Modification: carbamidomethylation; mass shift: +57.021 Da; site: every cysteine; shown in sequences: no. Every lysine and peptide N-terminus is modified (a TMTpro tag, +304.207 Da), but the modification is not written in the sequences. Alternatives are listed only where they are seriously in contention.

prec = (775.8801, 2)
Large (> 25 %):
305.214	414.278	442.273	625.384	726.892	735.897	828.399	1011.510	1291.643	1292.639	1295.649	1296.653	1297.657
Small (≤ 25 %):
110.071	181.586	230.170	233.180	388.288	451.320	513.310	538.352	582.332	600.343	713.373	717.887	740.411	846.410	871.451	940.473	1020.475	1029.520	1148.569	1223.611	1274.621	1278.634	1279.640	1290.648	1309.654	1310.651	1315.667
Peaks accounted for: precursor-98(2+) 726.892 | b1 442.273 | y3 625.384 | y7-98 1011.510 | intact tag 305.214 | a1 414.278 | b5-98 828.399 | b2 513.310 | b3-98 582.332 | immonium H 110.071 | y1 451.320 | y6-98 940.473 | y4 740.411 | y2 538.352 | y5 871.451 | b4-98 713.373
Leading candidate: HAS[Phospho]MDSSK
Est. probability: 0.99
Mods: phosphorylation on S3; Formula: C49[13C]14H106N13[15N]4O23PS; Monoisotopic mass: 1549.7457 Da; Precursor error: -0.0 ppm; Explained intensity: 55%; Bond coverage: 7 of 7; Neutral mass: 1549.746 Da

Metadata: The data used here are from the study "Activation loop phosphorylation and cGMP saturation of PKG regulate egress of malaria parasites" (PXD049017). Sample: Plasmodium falciparum 3D7. Recorded for this sample: strain: 3D7; material: schizonts; treatment: compound 2 for 2 h then washout for 15 min; extract: phosphopeptides (SMOAC TiO2 and Fe-NTA), high pH reversed-phase fraction; tmt mix: PKG-GFP control, pkg T695A and pkg T695E lines (rapamycin treated), 3 biological x 2 technical replicates; fraction: 4. The digestion used trypsin. Spectra were acquired by HCD fragmentation; the instrument was Orbitrap Eclipse.